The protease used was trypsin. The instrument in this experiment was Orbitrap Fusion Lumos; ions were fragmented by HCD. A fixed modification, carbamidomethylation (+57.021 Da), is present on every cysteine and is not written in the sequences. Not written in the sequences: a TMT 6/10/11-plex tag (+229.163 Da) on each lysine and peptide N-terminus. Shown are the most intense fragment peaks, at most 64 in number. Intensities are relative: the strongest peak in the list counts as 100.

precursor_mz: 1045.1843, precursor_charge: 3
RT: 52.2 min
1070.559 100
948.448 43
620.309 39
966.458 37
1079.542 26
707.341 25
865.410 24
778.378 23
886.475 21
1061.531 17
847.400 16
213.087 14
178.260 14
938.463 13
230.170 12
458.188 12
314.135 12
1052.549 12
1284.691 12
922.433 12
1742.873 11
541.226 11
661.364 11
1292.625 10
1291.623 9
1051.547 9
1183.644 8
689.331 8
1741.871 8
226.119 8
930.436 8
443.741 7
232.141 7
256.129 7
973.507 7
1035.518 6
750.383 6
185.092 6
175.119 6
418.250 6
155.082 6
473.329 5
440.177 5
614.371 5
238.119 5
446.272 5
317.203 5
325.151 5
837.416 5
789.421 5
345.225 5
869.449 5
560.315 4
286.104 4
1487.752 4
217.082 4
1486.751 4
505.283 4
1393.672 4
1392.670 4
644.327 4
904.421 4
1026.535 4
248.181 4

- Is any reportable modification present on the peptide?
  Negative.

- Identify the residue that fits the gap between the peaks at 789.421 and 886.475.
  The gap is 97.054, which matches proline (P), residue mass 97.053.

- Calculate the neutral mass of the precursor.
  Neutral mass: 3132.531 Da; formula: (m/z − 1.00728) × 3.

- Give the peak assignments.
  175.12: y1 +R, 232.14: y2 +G, 345.23: y3 +L, 446.27: y4 +T, 560.32: y5 +N, 661.36: y6 +T, 789.42: y7 +Q, 886.48: y8 +P, 443.74: y8(2+), 973.51: y9 +S, 1070.56: y10 +P, 1183.64: y11 +L, 1284.69: y12 +T, 1486.75: y14 +SD, 1741.87: y17 +PGT, 317.20: b1 +S, 418.25: b2 +T, 505.28: b3 +S, 620.31: b4 +D, 707.34: b5 +S, 778.38: b6 +A, 865.41: b7 +S, 966.46: b8 +T, 1079.54: b9 +L, 1291.62: b11 +PD, 1392.67: b12 +T, 869.45: y8-NH3, 1052.55: y10-H2O, 689.33: b5-H2O, 847.40: b7-H2O, 948.45: b8-H2O, 1061.53: b9-H2O, 750.38: a6, 837.42: a7, 938.46: a8, 1051.55: a9, 155.08: int PG, 185.09: int PS, 213.09: int PD, 217.08: int DT, 226.12: int PQ, 238.12: int TPG-H2O, 256.13: int TPG, 314.14: int PDT, 458.19: int PGTSD, 230.17: tag ion, 1292.63: b11 13C, 1393.67: b12 13C, 1487.75: y14 13C, 1742.87: y17 13C

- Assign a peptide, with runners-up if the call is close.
  STSDSASTLPDTPGTSDTLPSPQTNTLGR 99%

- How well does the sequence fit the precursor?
  Calculated m/z: 1045.1827; error: +1.6 ppm.

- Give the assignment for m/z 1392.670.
  Peak at m/z 1392.670, assigned b12: the first 12 residues (STSDSASTLPDT), charge 1+.